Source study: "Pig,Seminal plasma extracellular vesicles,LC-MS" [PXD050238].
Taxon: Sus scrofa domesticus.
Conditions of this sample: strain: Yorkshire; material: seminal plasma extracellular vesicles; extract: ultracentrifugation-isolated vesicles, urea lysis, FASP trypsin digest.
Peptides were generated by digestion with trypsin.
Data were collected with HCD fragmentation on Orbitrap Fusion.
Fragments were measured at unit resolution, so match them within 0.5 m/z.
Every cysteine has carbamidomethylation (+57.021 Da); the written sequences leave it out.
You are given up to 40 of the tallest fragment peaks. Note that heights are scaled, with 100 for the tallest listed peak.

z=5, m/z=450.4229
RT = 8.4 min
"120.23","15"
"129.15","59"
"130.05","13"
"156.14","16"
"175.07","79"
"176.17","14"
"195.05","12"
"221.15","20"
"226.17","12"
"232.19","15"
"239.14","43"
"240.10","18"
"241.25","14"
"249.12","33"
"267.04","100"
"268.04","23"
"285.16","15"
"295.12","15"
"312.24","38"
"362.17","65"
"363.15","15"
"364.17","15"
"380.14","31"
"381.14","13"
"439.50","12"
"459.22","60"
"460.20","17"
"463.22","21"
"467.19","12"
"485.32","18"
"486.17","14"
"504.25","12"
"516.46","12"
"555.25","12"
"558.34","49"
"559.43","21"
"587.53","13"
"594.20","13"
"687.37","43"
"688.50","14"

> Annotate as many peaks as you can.
175.07: y1 +R
312.24: y2 +H
459.22: y3 +F
558.34: y4 +V
687.37: y5 +E
267.04: b2 +HE
380.14: b3 +L
467.19: b8 2+
295.12: y2-NH3
249.12: b2-H2O
362.17: b3-H2O
463.22: b4-H2O
239.14: a2
363.15: b3-H2O isotope
460.20: y3 isotope
559.43: y4 isotope
688.50: y5 isotope

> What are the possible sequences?
HELTADEHEKQDKEVFHR
Posterior probability: 99%

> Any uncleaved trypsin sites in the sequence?
The missed-cleavage count is 2, with no cut after K10 and K13.

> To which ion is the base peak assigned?
m/z 267.04, ion b2, the first 2 residues (HE), charge 1+.

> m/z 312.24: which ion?
The peak at m/z 312.24 is assigned to y2, which represents the last 2 residues (HR), charge 1+.

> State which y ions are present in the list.
y1, y2, y3, y4 and y5.